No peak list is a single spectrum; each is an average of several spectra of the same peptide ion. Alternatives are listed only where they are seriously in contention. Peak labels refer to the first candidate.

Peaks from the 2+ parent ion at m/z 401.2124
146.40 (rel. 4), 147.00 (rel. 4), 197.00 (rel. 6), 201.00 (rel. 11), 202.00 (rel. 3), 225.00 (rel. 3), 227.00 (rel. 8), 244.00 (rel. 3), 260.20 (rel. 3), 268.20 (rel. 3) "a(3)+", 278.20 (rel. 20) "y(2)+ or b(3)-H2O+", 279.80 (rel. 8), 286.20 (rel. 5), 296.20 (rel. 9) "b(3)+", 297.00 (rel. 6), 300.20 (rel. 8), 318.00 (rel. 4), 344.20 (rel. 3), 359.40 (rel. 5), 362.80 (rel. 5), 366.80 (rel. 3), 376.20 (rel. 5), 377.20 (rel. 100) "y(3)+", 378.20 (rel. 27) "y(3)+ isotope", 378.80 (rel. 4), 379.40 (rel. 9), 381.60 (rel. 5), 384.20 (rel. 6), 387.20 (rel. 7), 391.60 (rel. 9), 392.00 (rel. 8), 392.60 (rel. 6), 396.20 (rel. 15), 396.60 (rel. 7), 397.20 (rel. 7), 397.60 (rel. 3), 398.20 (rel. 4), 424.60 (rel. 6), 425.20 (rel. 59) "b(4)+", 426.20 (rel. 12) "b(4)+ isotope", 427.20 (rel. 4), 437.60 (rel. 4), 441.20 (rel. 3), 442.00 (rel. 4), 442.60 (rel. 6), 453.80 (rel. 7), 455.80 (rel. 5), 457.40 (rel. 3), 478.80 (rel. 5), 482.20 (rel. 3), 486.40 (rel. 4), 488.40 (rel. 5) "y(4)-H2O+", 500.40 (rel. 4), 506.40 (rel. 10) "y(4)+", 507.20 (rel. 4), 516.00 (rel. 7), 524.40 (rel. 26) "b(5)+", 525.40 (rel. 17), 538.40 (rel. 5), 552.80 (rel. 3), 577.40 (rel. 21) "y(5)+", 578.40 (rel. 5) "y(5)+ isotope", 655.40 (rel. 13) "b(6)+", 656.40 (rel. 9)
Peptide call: Q[Gln->pyro-Glu]IAEVMK
Conf.: 0.95
Modifications: cyclisation to pyroglutamate on Q1 | Chemical formula: C35H60N8O11S | Matched intensity: 52%

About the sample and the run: The sample was sourced from Danio rerio. The method of fragmentation was CID. Fragment masses are of low resolution, good to about 0.5 m/z.